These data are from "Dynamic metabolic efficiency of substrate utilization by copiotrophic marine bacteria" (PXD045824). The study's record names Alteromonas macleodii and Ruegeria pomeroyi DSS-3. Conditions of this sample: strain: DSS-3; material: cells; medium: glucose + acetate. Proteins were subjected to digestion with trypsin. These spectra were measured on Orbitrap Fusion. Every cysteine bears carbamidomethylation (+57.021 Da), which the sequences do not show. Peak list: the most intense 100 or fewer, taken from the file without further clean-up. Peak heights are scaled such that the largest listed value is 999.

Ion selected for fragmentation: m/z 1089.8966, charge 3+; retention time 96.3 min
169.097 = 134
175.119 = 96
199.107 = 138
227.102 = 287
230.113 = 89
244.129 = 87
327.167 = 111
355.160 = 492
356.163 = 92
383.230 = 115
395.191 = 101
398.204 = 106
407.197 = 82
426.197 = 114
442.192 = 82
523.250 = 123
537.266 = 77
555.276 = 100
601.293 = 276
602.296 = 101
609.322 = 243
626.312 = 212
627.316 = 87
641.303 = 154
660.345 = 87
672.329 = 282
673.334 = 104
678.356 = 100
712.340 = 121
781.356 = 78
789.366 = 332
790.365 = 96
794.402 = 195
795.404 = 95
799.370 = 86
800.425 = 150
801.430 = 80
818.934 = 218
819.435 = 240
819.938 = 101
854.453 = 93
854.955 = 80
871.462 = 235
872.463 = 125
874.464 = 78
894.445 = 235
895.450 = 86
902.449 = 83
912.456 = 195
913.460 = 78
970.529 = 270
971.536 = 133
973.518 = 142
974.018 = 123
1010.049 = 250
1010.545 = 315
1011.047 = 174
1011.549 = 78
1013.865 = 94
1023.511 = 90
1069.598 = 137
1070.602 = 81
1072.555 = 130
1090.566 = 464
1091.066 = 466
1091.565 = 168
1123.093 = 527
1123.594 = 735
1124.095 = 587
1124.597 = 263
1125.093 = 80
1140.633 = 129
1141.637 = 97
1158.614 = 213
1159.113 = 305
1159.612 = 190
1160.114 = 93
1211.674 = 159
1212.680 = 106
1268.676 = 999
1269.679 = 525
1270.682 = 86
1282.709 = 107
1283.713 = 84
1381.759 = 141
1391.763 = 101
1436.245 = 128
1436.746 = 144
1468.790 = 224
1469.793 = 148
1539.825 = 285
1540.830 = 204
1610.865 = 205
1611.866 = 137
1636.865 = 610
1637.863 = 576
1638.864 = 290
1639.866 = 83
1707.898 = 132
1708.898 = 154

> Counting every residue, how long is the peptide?
33 residues long.

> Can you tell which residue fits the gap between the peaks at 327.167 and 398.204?
Subtraction gives 71.037, which matches the residue mass of alanine (A) (71.037).

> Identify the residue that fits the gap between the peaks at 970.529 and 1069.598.
Difference 99.069, in line with valine (V) (residue mass 99.068).

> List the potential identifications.
SAAPAPEQSLAPEPTLAPEQAAAVVAKAPEAER 99%

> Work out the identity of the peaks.
175.119 y1 | 230.113 b3 | 327.167 b4 | 355.160 internal PEQ | 356.163 internal PEQ 13C | 383.230 internal PTLA | 395.191 internal PAPE | 398.204 b5 | 426.197 internal APEQ | 442.192 internal PEQS | 523.250 internal PAPEQ | 555.276 internal PEQSL | 601.293 y5 | 602.296 y5 13C | 609.322 internal PEPTLA | 626.312 internal PEQSLA | 627.316 internal PEQSLA 13C | 672.329 y6 | 673.334 y6 13C | 800.425 y7 | 801.430 y7 13C | 818.934 y16²⁺ | 819.435 y16²⁺ 13C | 819.938 y16²⁺ 13C2 | 854.453 y17²⁺ | 854.955 y17²⁺ 13C | 871.462 y8 | 872.463 y8 13C | 970.529 y9 | 971.536 y9 13C | 1010.049 y20²⁺ | 1010.545 y20²⁺ 13C | 1011.047 y20²⁺ 13C2 | 1011.549 y20²⁺ 13C3 | 1023.511 b11 | 1069.598 y10 | 1070.602 y10 13C | 1123.093 y22²⁺ | 1123.594 y22²⁺ 13C | 1124.095 y22²⁺ 13C2 | 1124.597 y22²⁺ 13C3 | 1140.633 y11 | 1141.637 y11 13C | 1158.614 y23²⁺ | 1159.113 y23²⁺ 13C | 1159.612 y23²⁺ 13C2 | 1160.114 y23²⁺ 13C3 | 1211.674 y12 | 1212.680 y12 13C | 1282.709 y13 | 1283.713 y13 13C | 1539.825 y15 | 1540.830 y15 13C | 1636.865 y16 | 1637.863 y16 13C | 1638.864 y16 13C2 | 1639.866 y16 13C3 | 1707.898 y17 | 1708.898 y17 13C

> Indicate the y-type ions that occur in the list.
y1, y5, y6, y7, y8, y9, y10, y11, y12, y13, y15, y16, y17, y20, y22 and y23.